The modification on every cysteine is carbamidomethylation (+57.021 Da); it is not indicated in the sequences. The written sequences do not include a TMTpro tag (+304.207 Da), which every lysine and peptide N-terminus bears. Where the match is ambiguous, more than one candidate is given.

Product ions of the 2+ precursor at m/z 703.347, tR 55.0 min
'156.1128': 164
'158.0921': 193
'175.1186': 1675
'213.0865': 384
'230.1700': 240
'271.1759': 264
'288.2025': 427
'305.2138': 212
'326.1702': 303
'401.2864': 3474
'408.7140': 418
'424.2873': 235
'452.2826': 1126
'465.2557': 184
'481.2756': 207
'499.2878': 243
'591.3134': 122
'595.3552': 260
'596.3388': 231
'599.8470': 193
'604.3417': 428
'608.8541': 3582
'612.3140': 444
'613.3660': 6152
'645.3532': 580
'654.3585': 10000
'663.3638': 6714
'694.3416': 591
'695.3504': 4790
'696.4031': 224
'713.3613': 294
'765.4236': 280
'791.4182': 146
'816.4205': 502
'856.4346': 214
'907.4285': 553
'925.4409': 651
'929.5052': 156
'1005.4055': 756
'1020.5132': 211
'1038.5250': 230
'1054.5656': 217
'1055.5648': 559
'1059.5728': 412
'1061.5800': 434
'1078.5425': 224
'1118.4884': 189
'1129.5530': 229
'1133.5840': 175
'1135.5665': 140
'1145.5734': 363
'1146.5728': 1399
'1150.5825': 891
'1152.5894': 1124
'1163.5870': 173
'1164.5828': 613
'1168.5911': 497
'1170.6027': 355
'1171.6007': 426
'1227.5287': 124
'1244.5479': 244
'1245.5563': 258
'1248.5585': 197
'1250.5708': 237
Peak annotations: 175.1186 = y(1) +R | 288.2025 = y(2) +L | 401.2864 = y(3) +L | 613.3660 = y(5) +PD | 452.2826 = b(1) +F | 612.3140 = b(2) +C | 1005.4055 = b(5) +T[+79.9663]PD | 1118.4884 = b(6) +L | 158.0921 = y(1)-NH3 | 271.1759 = y(2)-NH3 | 499.2878 = y(4)-NH3 | 595.3552 = y(5)-H2O | 596.3388 = y(5)-NH3 | 696.4031 = y(6)-H3PO4 | 856.4346 = y(7)-H3PO4 | 695.3504 = b(3)-H3PO4 | 907.4285 = b(5)-H3PO4 | 1020.5132 = b(6)-H3PO4 | 424.2873 = a(1) | 654.3585 = precursor-H3PO4^2+ | 694.3416 = precursor-H2O^2+ | 213.0865 = int(PD) | 326.1702 = int(PDL) | 305.2138 = cleaved tag
Ranked matches: {"FCT[+79.9663]PDLLR": "99%"}
Formula: C53[13C]7H98N13[15N]2O19PS
Matched intensity: 58%
Bonds covered: 6 of 7
Protein's organism: Homo sapiens
Order not fixed by the main ion series: P4-D5

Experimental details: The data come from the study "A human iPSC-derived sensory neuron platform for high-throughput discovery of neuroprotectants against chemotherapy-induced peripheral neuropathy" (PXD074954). The specimen is from Homo sapiens. The sample: run type: fraction series; extract: Fe-NTA phosphopeptide enrichment; fraction: 3. Protease: trypsin. Instrument: Orbitrap Ascend (fragmentation by HCD).